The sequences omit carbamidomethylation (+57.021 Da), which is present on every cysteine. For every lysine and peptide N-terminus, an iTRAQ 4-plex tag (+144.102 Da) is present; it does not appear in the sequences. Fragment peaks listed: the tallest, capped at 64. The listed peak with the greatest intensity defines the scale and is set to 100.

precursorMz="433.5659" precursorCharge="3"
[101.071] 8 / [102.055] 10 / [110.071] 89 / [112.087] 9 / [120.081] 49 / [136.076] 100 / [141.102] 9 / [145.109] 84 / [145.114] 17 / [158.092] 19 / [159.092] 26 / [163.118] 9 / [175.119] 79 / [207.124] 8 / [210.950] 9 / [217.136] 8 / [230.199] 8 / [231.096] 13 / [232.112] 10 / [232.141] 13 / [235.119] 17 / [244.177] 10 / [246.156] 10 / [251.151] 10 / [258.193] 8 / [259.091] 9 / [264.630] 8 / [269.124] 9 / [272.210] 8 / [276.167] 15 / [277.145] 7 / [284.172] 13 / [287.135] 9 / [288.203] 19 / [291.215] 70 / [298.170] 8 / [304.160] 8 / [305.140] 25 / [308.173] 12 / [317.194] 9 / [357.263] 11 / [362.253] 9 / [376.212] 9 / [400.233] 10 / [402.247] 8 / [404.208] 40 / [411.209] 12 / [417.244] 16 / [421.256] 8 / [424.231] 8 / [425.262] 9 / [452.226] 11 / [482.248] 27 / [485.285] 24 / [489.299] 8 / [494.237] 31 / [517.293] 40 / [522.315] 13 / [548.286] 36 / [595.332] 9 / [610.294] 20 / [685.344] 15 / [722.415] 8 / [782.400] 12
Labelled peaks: 175.119 = y1 +R; 304.160 = y2 +E; 417.244 = y3 +I; 548.286 = y4 +M; 685.344 = y5 +H; 782.400 = y6 +P; 305.140 = b1 +C; 404.208 = b2 +V; 517.293 = b3 +L; 158.092 = y1-NH3; 287.135 = y2-NH3; 277.145 = a1; 489.299 = a3; 102.055 = immonium E; 110.071 = immonium H; 112.087 = immonium R-NH3; 145.109 = tag ion
Shortlist:
1) CVLPHMIER, 99%
Modified residues: only the fixed ones
Calculated monoisotopic mass: 1297.6757 Da
Precursor error: +0.1 ppm
Matched intensity: 40%
Backbone bonds with an ion: 8 of 8
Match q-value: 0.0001
Protein: Dehydrogenase/reductase SDR family member 7 (Dhrs7, Q9CXR1)
Residues: 172-180

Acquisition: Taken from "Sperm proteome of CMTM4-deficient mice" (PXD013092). Taxonomy: Mus musculus. The sample: material: sperm; itraq mix: Cmtm4 knockout and wild type. Digestion: trypsin. Instrument for these spectra: Q Exactive.